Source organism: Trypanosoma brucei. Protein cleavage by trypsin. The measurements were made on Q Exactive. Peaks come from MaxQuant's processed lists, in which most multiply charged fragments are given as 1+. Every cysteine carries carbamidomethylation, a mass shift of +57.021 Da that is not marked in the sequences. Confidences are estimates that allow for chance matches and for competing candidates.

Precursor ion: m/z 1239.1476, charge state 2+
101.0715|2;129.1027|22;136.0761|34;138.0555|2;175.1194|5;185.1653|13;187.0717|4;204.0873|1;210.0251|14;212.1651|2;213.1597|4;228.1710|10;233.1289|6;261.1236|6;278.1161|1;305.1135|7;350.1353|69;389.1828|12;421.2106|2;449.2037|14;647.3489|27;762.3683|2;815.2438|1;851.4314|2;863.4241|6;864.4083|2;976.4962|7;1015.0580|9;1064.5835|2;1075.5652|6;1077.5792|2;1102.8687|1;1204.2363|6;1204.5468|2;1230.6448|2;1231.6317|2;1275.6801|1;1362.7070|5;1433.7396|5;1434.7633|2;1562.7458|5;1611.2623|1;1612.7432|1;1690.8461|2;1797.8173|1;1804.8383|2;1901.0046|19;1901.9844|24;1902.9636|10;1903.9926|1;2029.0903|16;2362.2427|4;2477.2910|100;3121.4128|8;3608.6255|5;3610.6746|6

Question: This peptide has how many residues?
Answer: 24 residues in total.

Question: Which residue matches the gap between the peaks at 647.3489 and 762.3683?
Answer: Here the gap is 115.0194, a match for aspartate (D) with its residue mass of 115.0269.

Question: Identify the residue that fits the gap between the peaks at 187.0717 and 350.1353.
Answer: The interval measures 163.0636 and matches tyrosine (Y), residue mass 163.0633.

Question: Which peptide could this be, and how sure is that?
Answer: DAYVKPLQEASSIVLTDGASTGVR [0.99]

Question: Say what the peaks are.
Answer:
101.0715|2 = immonium Q;129.1027|22 = none;136.0761|34 = immonium Y;138.0555|2 = none;175.1194|5 = y1;185.1653|13 = internal IV-CO;187.0717|4 = b2;204.0873|1 = none;210.0251|14 = none;212.1651|2 = none;213.1597|4 = internal IV;228.1710|10 = internal VK;233.1289|6 = none;261.1236|6 = none;278.1161|1 = none;305.1135|7 = none;350.1353|69 = b3;389.1828|12 = none;421.2106|2 = a4;449.2037|14 = b4;647.3489|27 = y7;762.3683|2 = y8;815.2438|1 = none;851.4314|2 = none;863.4241|6 = y9;864.4083|2 = none;976.4962|7 = y10;1015.0580|9 = y20(2+);1064.5835|2 = y21(2+);1075.5652|6 = y11;1077.5792|2 = none;1102.8687|1 = none;1204.2363|6 = none;1204.5468|2 = none;1230.6448|2 = precursor-NH3(2+);1231.6317|2 = none;1275.6801|1 = y13;1362.7070|5 = y14;1433.7396|5 = y15;1434.7633|2 = none;1562.7458|5 = none;1611.2623|1 = none;1612.7432|1 = none;1690.8461|2 = y17;1797.8173|1 = none;1804.8383|2 = none;1901.0046|19 = y19;1901.9844|24 = none;1902.9636|10 = none;1903.9926|1 = none;2029.0903|16 = y20;2362.2427|4 = y23;2477.2910|100 = precursor;3121.4128|8 = none;3608.6255|5 = none;3610.6746|6 = none

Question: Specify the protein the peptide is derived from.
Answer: Alanine aminotransferase, putative (TB927.1.3950, Q4GYI2), residues 210 to 233.

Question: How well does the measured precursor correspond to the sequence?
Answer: From the calculated m/z, 1239.1477, an error of -0.1 ppm follows.